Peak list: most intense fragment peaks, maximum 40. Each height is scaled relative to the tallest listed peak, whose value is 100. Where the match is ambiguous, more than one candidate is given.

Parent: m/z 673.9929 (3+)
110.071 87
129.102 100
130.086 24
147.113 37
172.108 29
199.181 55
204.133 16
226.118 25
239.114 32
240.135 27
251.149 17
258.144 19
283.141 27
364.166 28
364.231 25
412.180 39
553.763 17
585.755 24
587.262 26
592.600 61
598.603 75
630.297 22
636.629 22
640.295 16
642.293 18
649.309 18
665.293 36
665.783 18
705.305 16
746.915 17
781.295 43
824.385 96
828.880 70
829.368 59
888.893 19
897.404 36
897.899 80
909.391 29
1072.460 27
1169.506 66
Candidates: {"IIHTEEKPYKC[Carbamidomethyl]EQC[Carbamidomethyl]GK": "high"}
Formula: C86H138N24O28S2
Precursor error: +0.7 ppm
Intensity explained: 59%
Precursor neutral mass: 2018.957 Da
Annotation: H immonium = 110.071; y1-H2O = 129.102; y1-NH3 = 130.086; y1 = 147.113; a2 = 199.181; y2 = 204.133; internal-HT = 239.114; internal-EK-H2O = 240.135; internal-IH = 251.149; internal-EK = 258.144; y3 = 364.166; b3 = 364.231; y14^3 = 598.603; y10-H2O^2 = 640.295; y10^2 = 649.309; y11-NH3^2 = 705.305; y6 = 781.295; y13^2 = 828.880; y14-NH3^2 = 888.893; y14^2 = 897.404; y7 = 909.391; y8 = 1072.460; y9 = 1169.506

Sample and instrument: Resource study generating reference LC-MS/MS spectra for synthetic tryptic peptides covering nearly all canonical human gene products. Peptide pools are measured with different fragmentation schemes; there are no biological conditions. Conditions of this sample: run type: standard. Acquired with HCD fragmentation. No biological sample was used; the peptides were synthesised.